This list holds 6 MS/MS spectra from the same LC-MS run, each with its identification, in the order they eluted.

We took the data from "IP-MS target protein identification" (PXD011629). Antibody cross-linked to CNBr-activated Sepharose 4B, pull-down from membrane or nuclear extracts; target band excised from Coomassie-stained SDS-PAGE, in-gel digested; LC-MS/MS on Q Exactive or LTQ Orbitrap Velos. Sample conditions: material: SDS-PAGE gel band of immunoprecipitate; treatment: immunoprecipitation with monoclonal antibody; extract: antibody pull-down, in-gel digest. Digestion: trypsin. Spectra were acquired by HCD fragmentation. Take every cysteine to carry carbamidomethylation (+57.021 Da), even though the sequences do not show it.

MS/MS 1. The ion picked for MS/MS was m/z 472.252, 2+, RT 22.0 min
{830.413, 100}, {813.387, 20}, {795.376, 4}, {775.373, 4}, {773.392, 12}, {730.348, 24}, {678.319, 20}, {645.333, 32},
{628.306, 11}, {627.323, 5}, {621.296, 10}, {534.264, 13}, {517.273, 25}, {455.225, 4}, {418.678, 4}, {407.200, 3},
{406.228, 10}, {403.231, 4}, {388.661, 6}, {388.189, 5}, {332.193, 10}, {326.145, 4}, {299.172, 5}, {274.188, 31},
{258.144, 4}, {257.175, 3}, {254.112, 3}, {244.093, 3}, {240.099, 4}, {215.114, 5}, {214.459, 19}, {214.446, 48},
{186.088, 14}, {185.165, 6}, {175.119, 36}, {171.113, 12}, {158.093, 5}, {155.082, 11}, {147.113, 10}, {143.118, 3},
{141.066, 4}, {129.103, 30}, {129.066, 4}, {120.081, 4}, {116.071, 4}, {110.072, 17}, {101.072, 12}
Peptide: IGQQNEVR - 0.99
Cleavages seen: 7 of 7; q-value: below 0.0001
Peak labels:
{830.413, 100} (y7), {813.387, 20} (y7-17), {795.376, 4} (?), {775.373, 4} (?), {773.392, 12} (y6), {730.348, 24} (?), {678.319, 20} (?), {645.333, 32} (y5),
{628.306, 11} (y5-17), {627.323, 5} (y5-18), {621.296, 10} (?), {534.264, 13} (?), {517.273, 25} (y4), {455.225, 4} (?), {418.678, 4} (?), {407.200, 3} (y7-17^2),
{406.228, 10} (?), {403.231, 4} (y3), {388.661, 6} (?), {388.189, 5} (?), {332.193, 10} (?), {326.145, 4} (?), {299.172, 5} (b3), {274.188, 31} (y2),
{258.144, 4} (?), {257.175, 3} (?), {254.112, 3} (?), {244.093, 3} (int NE), {240.099, 4} (?), {215.114, 5} (?), {214.459, 19} (?), {214.446, 48} (?),
{186.088, 14} (int GQ), {185.165, 6} (?), {175.119, 36} (y1), {171.113, 12} (b2), {158.093, 5} (y1-17), {155.082, 11} (?), {147.113, 10} (?), {143.118, 3} (a2),
{141.066, 4} (?), {129.103, 30} (?), {129.066, 4} (?), {120.081, 4} (?), {116.071, 4} (?), {110.072, 17} (?), {101.072, 12} (imm(Q))
Probably mixed in: LGPGSSGGSAR, charge 2, m/z 473.24; its peaks: y6 534.26, y7 621.30, y8 678.32, y9 775.37

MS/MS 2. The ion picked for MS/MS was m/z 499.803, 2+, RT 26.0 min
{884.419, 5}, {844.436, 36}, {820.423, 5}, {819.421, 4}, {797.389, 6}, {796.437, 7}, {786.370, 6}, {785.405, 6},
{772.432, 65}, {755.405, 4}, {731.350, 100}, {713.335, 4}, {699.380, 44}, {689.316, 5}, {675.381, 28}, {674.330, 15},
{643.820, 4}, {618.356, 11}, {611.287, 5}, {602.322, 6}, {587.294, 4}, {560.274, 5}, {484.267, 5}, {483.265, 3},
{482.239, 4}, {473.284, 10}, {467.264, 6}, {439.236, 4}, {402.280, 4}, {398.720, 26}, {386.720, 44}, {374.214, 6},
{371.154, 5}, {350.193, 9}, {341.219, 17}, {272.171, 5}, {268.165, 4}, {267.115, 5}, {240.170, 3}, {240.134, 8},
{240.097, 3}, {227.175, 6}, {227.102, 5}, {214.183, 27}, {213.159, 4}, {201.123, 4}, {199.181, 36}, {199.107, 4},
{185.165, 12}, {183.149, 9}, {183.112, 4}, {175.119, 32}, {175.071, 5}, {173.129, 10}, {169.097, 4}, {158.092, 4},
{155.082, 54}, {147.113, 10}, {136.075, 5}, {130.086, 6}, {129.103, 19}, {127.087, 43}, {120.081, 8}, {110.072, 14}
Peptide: IIPGSEVKR - 0.98
Cleavages seen: 5 of 8; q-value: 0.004
Peak labels:
{884.419, 5} (?), {844.436, 36} (?), {820.423, 5} (?), {819.421, 4} (?), {797.389, 6} (?), {796.437, 7} (?), {786.370, 6} (?), {785.405, 6} (?),
{772.432, 65} (y7), {755.405, 4} (y7-17), {731.350, 100} (?), {713.335, 4} (?), {699.380, 44} (?), {689.316, 5} (?), {675.381, 28} (y6), {674.330, 15} (?),
{643.820, 4} (?), {618.356, 11} (y5), {611.287, 5} (?), {602.322, 6} (?), {587.294, 4} (?), {560.274, 5} (?), {484.267, 5} (?), {483.265, 3} (?),
{482.239, 4} (?), {473.284, 10} (?), {467.264, 6} (?), {439.236, 4} (?), {402.280, 4} (y3), {398.720, 26} (?), {386.720, 44} (y7^2), {374.214, 6} (?),
{371.154, 5} (int PGSE), {350.193, 9} (?), {341.219, 17} (?), {272.171, 5} (?), {268.165, 4} (int IPG), {267.115, 5} (?), {240.170, 3} (?), {240.134, 8} (?),
{240.097, 3} (?), {227.175, 6} (b2), {227.102, 5} (?), {214.183, 27} (?), {213.159, 4} (?), {201.123, 4} (?), {199.181, 36} (a2), {199.107, 4} (?),
{185.165, 12} (?), {183.149, 9} (?), {183.112, 4} (?), {175.119, 32} (y1), {175.071, 5} (?), {173.129, 10} (?), {169.097, 4} (?), {158.092, 4} (y1-17),
{155.082, 54} (?), {147.113, 10} (?), {136.075, 5} (?), {130.086, 6} (?), {129.103, 19} (?), {127.087, 43} (?), {120.081, 8} (?), {110.072, 14} (?)

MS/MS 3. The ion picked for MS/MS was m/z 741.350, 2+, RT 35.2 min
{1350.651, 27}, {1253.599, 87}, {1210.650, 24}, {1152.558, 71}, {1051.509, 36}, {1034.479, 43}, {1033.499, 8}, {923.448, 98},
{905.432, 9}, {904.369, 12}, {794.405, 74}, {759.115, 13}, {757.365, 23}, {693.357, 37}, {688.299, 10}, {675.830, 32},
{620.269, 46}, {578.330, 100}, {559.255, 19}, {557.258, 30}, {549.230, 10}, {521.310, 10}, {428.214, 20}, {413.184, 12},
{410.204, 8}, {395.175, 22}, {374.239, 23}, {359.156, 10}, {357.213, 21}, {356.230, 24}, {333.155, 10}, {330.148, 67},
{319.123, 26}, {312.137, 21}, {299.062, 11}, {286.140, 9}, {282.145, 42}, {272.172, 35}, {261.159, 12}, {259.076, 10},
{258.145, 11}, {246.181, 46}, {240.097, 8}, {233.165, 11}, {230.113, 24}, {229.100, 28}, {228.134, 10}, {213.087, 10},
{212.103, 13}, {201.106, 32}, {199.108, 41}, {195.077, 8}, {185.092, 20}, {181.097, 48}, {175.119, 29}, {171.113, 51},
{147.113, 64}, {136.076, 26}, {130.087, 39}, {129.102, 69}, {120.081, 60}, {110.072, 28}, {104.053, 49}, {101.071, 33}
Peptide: MPTTQETDGFQVK - 0.99
Cleavages seen: 12 of 12; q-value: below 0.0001
Peak labels:
{1350.651, 27} (y12), {1253.599, 87} (y11), {1210.650, 24} (?), {1152.558, 71} (y10), {1051.509, 36} (y9), {1034.479, 43} (y9-17), {1033.499, 8} (y9-18), {923.448, 98} (y8),
{905.432, 9} (y8-18), {904.369, 12} (b8), {794.405, 74} (y7), {759.115, 13} (?), {757.365, 23} (?), {693.357, 37} (y6), {688.299, 10} (b6), {675.830, 32} (y12^2),
{620.269, 46} (?), {578.330, 100} (y5), {559.255, 19} (b5), {557.258, 30} (int PTTQE), {549.230, 10} (?), {521.310, 10} (y4), {428.214, 20} (int PTTQ), {413.184, 12} (b4-18),
{410.204, 8} (?), {395.175, 22} (?), {374.239, 23} (y3), {359.156, 10} (int TQE), {357.213, 21} (y3-17), {356.230, 24} (y3-18), {333.155, 10} (int GFQ), {330.148, 67} (b3),
{319.123, 26} (?), {312.137, 21} (b3-18), {299.062, 11} (?), {286.140, 9} (?), {282.145, 42} (?), {272.172, 35} (?), {261.159, 12} (?), {259.076, 10} (?),
{258.145, 11} (?), {246.181, 46} (y2), {240.097, 8} (?), {233.165, 11} (?), {230.113, 24} (int TQ), {229.100, 28} (b2), {228.134, 10} (int QV), {213.087, 10} (?),
{212.103, 13} (int TQ-18), {201.106, 32} (a2), {199.108, 41} (int PT), {195.077, 8} (?), {185.092, 20} (?), {181.097, 48} (int PT-18), {175.119, 29} (?), {171.113, 51} (int PT-28),
{147.113, 64} (y1), {136.076, 26} (?), {130.087, 39} (y1-17), {129.102, 69} (y1-18), {120.081, 60} (imm(F)), {110.072, 28} (?), {104.053, 49} (imm(M)), {101.071, 33} (imm(Q))

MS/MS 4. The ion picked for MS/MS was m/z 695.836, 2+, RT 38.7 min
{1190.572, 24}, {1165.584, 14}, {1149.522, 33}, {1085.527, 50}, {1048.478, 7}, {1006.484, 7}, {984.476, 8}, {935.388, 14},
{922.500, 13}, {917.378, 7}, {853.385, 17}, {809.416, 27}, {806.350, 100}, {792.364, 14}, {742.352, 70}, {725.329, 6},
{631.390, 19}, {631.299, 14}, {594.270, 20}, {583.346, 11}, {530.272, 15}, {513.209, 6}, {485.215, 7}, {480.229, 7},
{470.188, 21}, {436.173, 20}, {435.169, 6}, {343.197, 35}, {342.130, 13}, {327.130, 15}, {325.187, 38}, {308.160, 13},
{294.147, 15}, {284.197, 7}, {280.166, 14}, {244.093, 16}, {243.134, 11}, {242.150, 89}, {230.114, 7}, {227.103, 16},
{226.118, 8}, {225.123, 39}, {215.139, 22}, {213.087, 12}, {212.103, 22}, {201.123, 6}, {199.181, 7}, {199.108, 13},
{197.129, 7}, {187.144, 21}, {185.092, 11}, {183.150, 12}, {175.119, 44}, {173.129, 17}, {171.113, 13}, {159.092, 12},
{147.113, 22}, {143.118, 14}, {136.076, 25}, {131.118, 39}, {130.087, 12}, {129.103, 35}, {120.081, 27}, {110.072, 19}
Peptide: IQTLEPDNWM[Oxidation]K - 0.99
Cleavages seen: 8 of 10; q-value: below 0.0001
Peak labels:
{1190.572, 24} (?), {1165.584, 14} (?), {1149.522, 33} (y9), {1085.527, 50} (y9-64), {1048.478, 7} (y8), {1006.484, 7} (?), {984.476, 8} (y8-64), {935.388, 14} (y7),
{922.500, 13} (?), {917.378, 7} (y7-18), {853.385, 17} (?), {809.416, 27} (?), {806.350, 100} (y6), {792.364, 14} (?), {742.352, 70} (y6-64), {725.329, 6} (?),
{631.390, 19} (?), {631.299, 14} (?), {594.270, 20} (y4), {583.346, 11} (?), {530.272, 15} (y4-64), {513.209, 6} (int PDNW), {485.215, 7} (?), {480.229, 7} (y3),
{470.188, 21} (?), {436.173, 20} (?), {435.169, 6} (?), {343.197, 35} (b3), {342.130, 13} (int EPD), {327.130, 15} (int PDN), {325.187, 38} (b3-18), {308.160, 13} (?),
{294.147, 15} (y2), {284.197, 7} (?), {280.166, 14} (?), {244.093, 16} (?), {243.134, 11} (?), {242.150, 89} (b2), {230.114, 7} (?), {227.103, 16} (?),
{226.118, 8} (?), {225.123, 39} (b2-17), {215.139, 22} (?), {213.087, 12} (?), {212.103, 22} (?), {201.123, 6} (?), {199.181, 7} (?), {199.108, 13} (?),
{197.129, 7} (?), {187.144, 21} (?), {185.092, 11} (?), {183.150, 12} (?), {175.119, 44} (?), {173.129, 17} (?), {171.113, 13} (?), {159.092, 12} (imm(W)),
{147.113, 22} (y1), {143.118, 14} (?), {136.076, 25} (?), {131.118, 39} (?), {130.087, 12} (y1-17), {129.103, 35} (y1-18), {120.081, 27} (?), {110.072, 19} (?)

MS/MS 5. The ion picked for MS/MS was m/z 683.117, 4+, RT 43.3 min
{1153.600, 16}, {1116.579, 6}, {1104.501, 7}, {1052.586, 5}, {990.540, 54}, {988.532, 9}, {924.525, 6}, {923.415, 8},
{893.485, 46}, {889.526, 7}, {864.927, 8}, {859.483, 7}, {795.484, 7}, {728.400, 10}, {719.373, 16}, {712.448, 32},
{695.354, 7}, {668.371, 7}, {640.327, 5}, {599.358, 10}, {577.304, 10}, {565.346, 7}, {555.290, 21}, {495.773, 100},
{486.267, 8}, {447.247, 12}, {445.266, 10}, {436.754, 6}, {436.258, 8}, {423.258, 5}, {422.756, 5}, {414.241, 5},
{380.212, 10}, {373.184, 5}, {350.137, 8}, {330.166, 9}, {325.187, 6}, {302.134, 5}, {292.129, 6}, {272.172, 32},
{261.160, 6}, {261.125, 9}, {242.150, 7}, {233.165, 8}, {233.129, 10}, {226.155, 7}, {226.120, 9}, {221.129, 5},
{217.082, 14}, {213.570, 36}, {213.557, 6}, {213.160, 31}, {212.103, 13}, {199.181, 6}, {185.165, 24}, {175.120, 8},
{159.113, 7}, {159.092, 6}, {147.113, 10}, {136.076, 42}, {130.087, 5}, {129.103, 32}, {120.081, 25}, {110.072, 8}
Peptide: KPKPNPNLLFSDVYQEM[Oxidation]PAQLRK - 0.90
Cleavages seen: 9 of 22; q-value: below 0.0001
Peak labels:
{1153.600, 16} (?), {1116.579, 6} (y9), {1104.501, 7} (?), {1052.586, 5} (y9-64), {990.540, 54} (?), {988.532, 9} (y8), {924.525, 6} (y8-64), {923.415, 8} (?),
{893.485, 46} (?), {889.526, 7} (b8), {864.927, 8} (?), {859.483, 7} (y7), {795.484, 7} (y7-64), {728.400, 10} (?), {719.373, 16} (?), {712.448, 32} (y6),
{695.354, 7} (?), {668.371, 7} (?), {640.327, 5} (y10^2), {599.358, 10} (?), {577.304, 10} (?), {565.346, 7} (b5), {555.290, 21} (?), {495.773, 100} (?),
{486.267, 8} (?), {447.247, 12} (?), {445.266, 10} (b8^2), {436.754, 6} (b8-17^2), {436.258, 8} (b8-18^2), {423.258, 5} (?), {422.756, 5} (?), {414.241, 5} (?),
{380.212, 10} (b7-17^2), {373.184, 5} (?), {350.137, 8} (int FSD), {330.166, 9} (?), {325.187, 6} (int PNL), {302.134, 5} (int SDV), {292.129, 6} (?), {272.172, 32} (?),
{261.160, 6} (?), {261.125, 9} (?), {242.150, 7} (?), {233.165, 8} (?), {233.129, 10} (?), {226.155, 7} (b2), {226.120, 9} (?), {221.129, 5} (?),
{217.082, 14} (?), {213.570, 36} (?), {213.557, 6} (?), {213.160, 31} (?), {212.103, 13} (?), {199.181, 6} (?), {185.165, 24} (?), {175.120, 8} (?),
{159.113, 7} (?), {159.092, 6} (?), {147.113, 10} (y1), {136.076, 42} (imm(Y)), {130.087, 5} (y1-17), {129.103, 32} (y1-18), {120.081, 25} (imm(F)), {110.072, 8} (?)

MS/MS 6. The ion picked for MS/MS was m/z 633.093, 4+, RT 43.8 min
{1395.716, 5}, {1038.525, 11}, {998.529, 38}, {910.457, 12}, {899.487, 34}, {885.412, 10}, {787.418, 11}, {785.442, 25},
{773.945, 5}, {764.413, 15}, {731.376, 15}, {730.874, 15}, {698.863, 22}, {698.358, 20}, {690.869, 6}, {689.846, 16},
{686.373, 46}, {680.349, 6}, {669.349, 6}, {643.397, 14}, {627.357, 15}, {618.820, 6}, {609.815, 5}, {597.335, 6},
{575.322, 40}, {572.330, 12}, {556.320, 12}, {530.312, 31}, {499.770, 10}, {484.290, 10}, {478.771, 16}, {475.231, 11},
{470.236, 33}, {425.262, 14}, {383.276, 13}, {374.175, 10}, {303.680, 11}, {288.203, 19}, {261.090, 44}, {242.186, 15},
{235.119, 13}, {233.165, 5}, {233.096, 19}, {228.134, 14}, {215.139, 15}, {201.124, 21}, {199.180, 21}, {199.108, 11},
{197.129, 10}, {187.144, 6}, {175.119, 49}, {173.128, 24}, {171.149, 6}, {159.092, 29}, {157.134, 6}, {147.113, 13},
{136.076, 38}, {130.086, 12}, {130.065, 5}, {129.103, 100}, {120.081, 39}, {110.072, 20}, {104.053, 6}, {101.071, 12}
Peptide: RLLM[Oxidation]LQNALTTM[Oxidation]LPHHAGLNPR - 0.99
Cleavages seen: 11 of 21; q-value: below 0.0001
Peak labels:
{1395.716, 5} (?), {1038.525, 11} (?), {998.529, 38} (y9), {910.457, 12} (?), {899.487, 34} (?), {885.412, 10} (?), {787.418, 11} (y14^2), {785.442, 25} (?),
{773.945, 5} (?), {764.413, 15} (y7), {731.376, 15} (y13^2 M+1), {730.874, 15} (y13^2), {698.863, 22} (?), {698.358, 20} (?), {690.869, 6} (?), {689.846, 16} (?),
{686.373, 46} (?), {680.349, 6} (y12^2), {669.349, 6} (?), {643.397, 14} (b5), {627.357, 15} (y6), {618.820, 6} (?), {609.815, 5} (?), {597.335, 6} (?),
{575.322, 40} (?), {572.330, 12} (?), {556.320, 12} (y5), {530.312, 31} (b4), {499.770, 10} (y9^2), {484.290, 10} (?), {478.771, 16} (b8^2), {475.231, 11} (?),
{470.236, 33} (?), {425.262, 14} (?), {383.276, 13} (b3), {374.175, 10} (?), {303.680, 11} (?), {288.203, 19} (?), {261.090, 44} (?), {242.186, 15} (?),
{235.119, 13} (?), {233.165, 5} (?), {233.096, 19} (?), {228.134, 14} (?), {215.139, 15} (?), {201.124, 21} (?), {199.180, 21} (?), {199.108, 11} (?),
{197.129, 10} (?), {187.144, 6} (?), {175.119, 49} (y1), {173.128, 24} (?), {171.149, 6} (?), {159.092, 29} (?), {157.134, 6} (?), {147.113, 13} (?),
{136.076, 38} (?), {130.086, 12} (?), {130.065, 5} (?), {129.103, 100} (?), {120.081, 39} (?), {110.072, 20} (imm(H)), {104.053, 6} (imm(M)), {101.071, 12} (imm(Q))